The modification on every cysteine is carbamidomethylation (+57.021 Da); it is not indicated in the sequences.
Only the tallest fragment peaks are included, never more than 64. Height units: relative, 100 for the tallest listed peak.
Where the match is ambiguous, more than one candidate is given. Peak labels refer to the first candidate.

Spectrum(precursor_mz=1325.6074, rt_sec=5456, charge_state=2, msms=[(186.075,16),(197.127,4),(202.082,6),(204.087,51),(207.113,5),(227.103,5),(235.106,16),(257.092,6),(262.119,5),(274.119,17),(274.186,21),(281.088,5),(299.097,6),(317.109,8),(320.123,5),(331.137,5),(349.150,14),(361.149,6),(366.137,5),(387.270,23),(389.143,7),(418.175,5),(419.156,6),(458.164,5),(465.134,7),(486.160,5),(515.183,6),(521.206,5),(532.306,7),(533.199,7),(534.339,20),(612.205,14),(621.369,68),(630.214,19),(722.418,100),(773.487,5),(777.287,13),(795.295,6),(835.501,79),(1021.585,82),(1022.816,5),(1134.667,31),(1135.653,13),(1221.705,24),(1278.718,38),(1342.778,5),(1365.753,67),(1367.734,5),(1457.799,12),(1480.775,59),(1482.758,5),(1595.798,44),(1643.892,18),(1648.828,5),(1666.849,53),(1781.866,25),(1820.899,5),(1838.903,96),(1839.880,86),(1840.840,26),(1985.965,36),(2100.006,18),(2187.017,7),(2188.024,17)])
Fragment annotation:
274.186  y2
387.270  y3
534.339  y4
621.369  y5
722.418  y6
835.501  y7
1021.585  y8
1134.667  y9
1221.705  y10
1278.718  y11
1365.753  y12
1480.775  y13
1595.798  y14
1666.849  y15
1781.866  y16
1838.903  y17
1985.965  y18
2100.006  y19
2187.017  y20
317.109  b4
1648.828  y15-18
1820.899  y17-18
299.097  b4-18
533.199  b6-18
795.295  b8-17
202.082  a3
207.113  SF-28 internal
235.106  SF internal
262.119  NF internal
320.123  FGD internal
349.150  FSN internal
2188.024  y20 isotope
Putative peptide: GDGSFSNFGDADDSGSLWLTSFIVR
ID confidence: almost certain
Modifications: none
Elemental formula: C117H168N30O41
Mass error: +0.7 ppm
Bonds covered: 20 of 24
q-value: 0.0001
Measured neutral mass: 2649.200 Da
Order taken from the database: G1-S4, V24-R25

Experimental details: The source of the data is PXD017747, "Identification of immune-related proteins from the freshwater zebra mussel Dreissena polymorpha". The sample under study is from Dreissena polymorpha. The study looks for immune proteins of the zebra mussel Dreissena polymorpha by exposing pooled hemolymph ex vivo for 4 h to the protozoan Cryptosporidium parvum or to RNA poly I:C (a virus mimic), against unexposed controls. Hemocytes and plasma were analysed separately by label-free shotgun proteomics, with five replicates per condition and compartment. Protease for the digest: trypsin. Acquired on Q Exactive HF.